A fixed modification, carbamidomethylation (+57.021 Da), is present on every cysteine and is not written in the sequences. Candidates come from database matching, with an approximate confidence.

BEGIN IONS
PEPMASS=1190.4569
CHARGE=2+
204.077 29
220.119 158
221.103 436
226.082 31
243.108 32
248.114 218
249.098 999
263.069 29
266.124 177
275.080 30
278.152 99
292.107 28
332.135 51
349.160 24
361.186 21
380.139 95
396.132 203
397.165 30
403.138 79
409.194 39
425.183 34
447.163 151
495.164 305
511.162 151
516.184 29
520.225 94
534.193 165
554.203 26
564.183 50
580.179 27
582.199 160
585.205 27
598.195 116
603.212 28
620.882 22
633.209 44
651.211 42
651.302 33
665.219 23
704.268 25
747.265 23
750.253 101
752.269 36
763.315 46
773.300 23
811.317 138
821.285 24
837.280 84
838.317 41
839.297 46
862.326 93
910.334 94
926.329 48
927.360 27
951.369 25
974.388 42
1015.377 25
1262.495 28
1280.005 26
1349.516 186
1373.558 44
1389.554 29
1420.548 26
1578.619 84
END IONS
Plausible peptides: {"(-17.03)-QHM(+15.99)DSSTSAASSSNYCNQM(+15.99)MK": 0.80, "(-17.03)-QHMDSSTSAASSSNYCNQM(+15.99)M(+15.99)K": 0.10}
These differ only in where the modification sits.
Peak annotations, assuming the first: y2 at 278.15; y3 at 425.18; b2 at 249.10; b3 at 396.13; b4 at 511.16; b5 at 598.20; b10 at 1015.38; b3-CH4SO at 332.14; b4-CH4SO at 447.16; b5-CH4SO at 534.19; b5-H2O at 580.18; b9-H2O at 926.33; a2 at 221.10; internal CNQ at 403.14

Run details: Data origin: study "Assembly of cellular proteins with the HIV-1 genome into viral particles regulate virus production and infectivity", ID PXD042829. The origin of the sample is Homo sapiens. Sample conditions: strain: SupT1; material: virion RNA interactome capture eluate (oligo(dT) capture of purified viral particles). The sample was digested using trypsin. Analysis was carried out on Q Exactive. These are deconvoluted peaks, so an ion of higher charge, the precursor included, can appear at its 1+ m/z.